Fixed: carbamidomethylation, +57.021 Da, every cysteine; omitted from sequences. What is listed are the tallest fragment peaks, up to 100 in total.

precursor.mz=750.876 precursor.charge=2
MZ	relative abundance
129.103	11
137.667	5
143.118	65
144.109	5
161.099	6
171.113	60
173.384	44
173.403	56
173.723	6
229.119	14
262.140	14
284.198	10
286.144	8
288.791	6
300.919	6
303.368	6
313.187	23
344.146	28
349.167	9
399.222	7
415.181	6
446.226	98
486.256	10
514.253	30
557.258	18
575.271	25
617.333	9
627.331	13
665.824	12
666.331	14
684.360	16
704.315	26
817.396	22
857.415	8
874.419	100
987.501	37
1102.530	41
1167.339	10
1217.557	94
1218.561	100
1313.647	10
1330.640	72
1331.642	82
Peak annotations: 262.140 y2; 446.226 y4; 575.271 y5; 704.315 y6; 817.396 y7; 874.419 y8; 987.501 y9; 1102.530 y10; 1217.557 y11; 1330.640 y12; 665.824 y12++; 171.113 b2; 284.198 b3; 399.222 b4; 514.253 b5; 627.331 b6; 684.360 b7; 557.258 y5-H2O; 143.118 a2; 486.256 a5; 229.119 internal-ID; 313.187 internal-PSK; 344.146 internal-IDD; 666.331 y12++ M+1; 1218.561 y11 M+1; 1331.642 y12 M+1
Peptide call: AVIDDLGLEEPSKD
Estimated probability: 0.99
Elemental formula: C64H105N15O26
Backbone bonds with an ion: 10 of 13
Taxon: Ferrimicrobium acidiphilum
Order not fixed by the main ion series: A1-V2, P11-S12, K13-D14

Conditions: The biological material was derived from Ferrimicrobium acidiphilum DSM 19497. Conditions of this sample: run type: fraction series; strain: DSM 19497; material: cells; fraction: basic reverse phase fraction 04. Digestion protease: trypsin. Note that the data were acquired on Orbitrap Fusion with HCD fragmentation.